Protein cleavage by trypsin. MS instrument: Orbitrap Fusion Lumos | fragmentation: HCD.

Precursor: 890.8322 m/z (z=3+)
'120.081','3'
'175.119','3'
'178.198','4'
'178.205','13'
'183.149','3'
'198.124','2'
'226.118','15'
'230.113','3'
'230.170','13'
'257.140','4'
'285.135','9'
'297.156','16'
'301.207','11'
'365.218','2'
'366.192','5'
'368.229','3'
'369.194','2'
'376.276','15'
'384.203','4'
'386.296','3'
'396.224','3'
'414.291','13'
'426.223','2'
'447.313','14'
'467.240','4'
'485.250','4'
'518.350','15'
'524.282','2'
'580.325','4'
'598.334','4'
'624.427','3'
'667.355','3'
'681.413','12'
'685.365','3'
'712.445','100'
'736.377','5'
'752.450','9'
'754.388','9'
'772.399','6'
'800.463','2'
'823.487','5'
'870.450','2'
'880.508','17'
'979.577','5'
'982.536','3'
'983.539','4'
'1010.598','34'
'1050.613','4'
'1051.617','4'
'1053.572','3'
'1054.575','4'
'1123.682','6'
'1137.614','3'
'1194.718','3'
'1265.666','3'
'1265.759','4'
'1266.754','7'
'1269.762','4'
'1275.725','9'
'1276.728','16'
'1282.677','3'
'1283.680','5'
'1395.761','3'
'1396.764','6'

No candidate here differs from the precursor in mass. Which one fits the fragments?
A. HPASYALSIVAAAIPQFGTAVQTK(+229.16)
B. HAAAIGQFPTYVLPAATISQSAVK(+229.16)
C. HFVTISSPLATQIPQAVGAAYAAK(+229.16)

C, namely HFVTISSPLATQIPQAVGAAYAAK(+229.16).

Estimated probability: 0.99
Peak labels: y7 at 880.508; int(PQA) at 297.156; y3 at 518.350; y1 at 376.276; y2 at 447.313; tag ion at 230.170; y4 at 681.413; y11 at 1275.725; b7-H2O at 754.388; y5 at 752.450; b2 at 285.135; b7 at 772.399; y8 at 979.577; b3-H2O at 366.192; y6 at 823.487; b5 at 598.334; b3 at 384.203; b9 isotope at 983.539; a2 at 257.140; y9 isotope at 1051.617; y9 at 1050.613; b4-H2O at 467.240; b10 isotope at 1054.575; b4 at 485.250; b5-H2O at 580.325; b9 at 982.536; b10 at 1053.572; b6 at 685.365; int(PQAV) at 396.224; b6-H2O at 667.355; b12 at 1282.677; b13 at 1395.761; imm F at 120.081; b8-H2O 2+ at 426.223; y14-H2O 2+ at 800.463; int(PQAVGA) at 524.282